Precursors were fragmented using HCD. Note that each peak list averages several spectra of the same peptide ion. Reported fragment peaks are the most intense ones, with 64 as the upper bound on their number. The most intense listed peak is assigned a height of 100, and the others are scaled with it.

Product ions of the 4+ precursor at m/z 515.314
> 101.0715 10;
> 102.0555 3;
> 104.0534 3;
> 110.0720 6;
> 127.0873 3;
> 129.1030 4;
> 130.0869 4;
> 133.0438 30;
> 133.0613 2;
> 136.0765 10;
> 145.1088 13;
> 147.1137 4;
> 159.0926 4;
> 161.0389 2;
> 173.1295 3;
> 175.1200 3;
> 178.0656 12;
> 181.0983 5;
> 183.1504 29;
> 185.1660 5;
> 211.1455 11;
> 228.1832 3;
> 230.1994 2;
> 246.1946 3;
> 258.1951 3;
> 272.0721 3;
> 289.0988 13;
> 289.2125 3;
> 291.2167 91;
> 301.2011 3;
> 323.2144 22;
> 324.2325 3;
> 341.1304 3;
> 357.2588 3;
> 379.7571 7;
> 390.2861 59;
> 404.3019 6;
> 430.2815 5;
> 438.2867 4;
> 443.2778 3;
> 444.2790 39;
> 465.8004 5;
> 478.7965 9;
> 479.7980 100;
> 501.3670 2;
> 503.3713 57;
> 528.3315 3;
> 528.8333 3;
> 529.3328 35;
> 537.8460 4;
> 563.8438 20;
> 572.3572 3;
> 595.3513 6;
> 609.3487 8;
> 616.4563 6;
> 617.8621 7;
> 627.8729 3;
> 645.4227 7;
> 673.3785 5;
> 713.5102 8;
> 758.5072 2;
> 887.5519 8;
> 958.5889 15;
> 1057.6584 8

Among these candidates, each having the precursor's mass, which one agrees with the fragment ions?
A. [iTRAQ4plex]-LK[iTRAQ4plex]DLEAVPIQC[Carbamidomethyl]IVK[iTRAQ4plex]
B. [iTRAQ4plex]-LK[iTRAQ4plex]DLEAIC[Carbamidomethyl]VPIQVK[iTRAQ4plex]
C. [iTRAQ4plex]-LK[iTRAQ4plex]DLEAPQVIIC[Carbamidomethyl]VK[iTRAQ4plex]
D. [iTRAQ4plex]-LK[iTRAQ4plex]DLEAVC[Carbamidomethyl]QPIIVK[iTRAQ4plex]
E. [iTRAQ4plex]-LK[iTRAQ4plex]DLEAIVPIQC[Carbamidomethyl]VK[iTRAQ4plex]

Option D, [iTRAQ4plex]-LK[iTRAQ4plex]DLEAVC[Carbamidomethyl]QPIIVK[iTRAQ4plex]. Match counts for b and y ions: 14 for A, 11 for B, 13 for C, 19 for D and 11 for E.

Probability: 99%
Annotated peaks: immonium Q 101.0715; immonium E 102.0555; immonium C(cam) 133.0438; tag ion 145.1088; internal PI-CO 183.1504; internal PI 211.1455; a1+ 230.1994; b1+ 258.1951; internal C[Carbamidomethyl]Q 289.0988; y1+ 291.2167; b3++ 323.2144; internal PII 324.2325; y5++ 357.2588; b4++ 379.7571; y2+ 390.2861; b5++ 444.2790; b6++ 479.7980; y3+ 503.3713; b7++ 529.3328; b8++ 609.3487; y4+ 616.4563; b3+ 645.4227; b9++ 673.3785; y5+ 713.5102; b4+ 758.5072; b5+ 887.5519; b6+ 958.5889; b7+ 1057.6584